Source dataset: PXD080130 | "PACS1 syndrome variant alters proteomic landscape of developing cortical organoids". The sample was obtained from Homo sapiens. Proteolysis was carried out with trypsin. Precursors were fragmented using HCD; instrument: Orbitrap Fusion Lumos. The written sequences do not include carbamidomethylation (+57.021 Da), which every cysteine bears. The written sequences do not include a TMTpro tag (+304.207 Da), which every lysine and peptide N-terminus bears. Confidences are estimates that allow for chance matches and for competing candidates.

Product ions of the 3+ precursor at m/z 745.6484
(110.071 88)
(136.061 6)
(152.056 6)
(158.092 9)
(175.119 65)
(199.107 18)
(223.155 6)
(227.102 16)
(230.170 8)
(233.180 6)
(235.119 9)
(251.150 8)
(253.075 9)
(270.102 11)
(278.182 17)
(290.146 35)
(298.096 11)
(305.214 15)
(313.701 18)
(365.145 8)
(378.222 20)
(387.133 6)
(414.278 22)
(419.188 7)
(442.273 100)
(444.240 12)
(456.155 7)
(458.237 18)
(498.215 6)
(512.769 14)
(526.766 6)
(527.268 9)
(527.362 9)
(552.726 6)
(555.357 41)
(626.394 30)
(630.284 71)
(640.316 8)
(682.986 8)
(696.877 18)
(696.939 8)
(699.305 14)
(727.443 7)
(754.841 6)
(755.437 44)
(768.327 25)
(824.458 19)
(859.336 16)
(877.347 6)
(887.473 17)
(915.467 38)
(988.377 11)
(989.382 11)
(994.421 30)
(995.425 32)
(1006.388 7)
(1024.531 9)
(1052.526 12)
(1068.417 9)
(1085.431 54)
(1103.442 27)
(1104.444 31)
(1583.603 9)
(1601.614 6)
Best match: HIAECHPECS(ph)PNEDR
Match confidence: confident
Other contenders: -
Modified residues: phosphorylation on S10; Precursor mass error: +1.2 ppm; Matched intensity: 71%; Cleavages seen: 10 of 14; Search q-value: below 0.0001; Source protein: Zinc finger protein 521 (ZNF521, Q96K83); Protein's organism: Homo sapiens
Fragment matches: 110.071 is immonium H, 158.092 is y1-NH3+, 175.119 is y1+, 199.107 is internal-PE-CO, 227.102 is internal-PE, 235.119 is internal-HP, 270.102 is internal-CH-CO, 278.182 is b2++, 290.146 is y2+, 298.096 is internal-CH, 305.214 is cleaved tag, 313.701 is b3++, 378.222 is b4++, 387.133 is internal-PEC, 414.278 is a1+, 419.188 is y3+, 442.273 is b1+, 458.237 is b5++, 526.766 is b6++, 527.362 is a2+, 555.357 is b2+, 626.394 is b3+, 630.284 is y5+, 699.305 is y6-H3PO4+, 727.443 is a4+, 755.437 is b4+, 859.336 is y7-H3PO4+, 887.473 is a5+, 915.467 is b5+, 988.377 is y8-H3PO4+, 989.382 is y8-H3PO4+ isotope, 1024.531 is a6+, 1052.526 is b6+, 1085.431 is y9-H3PO4+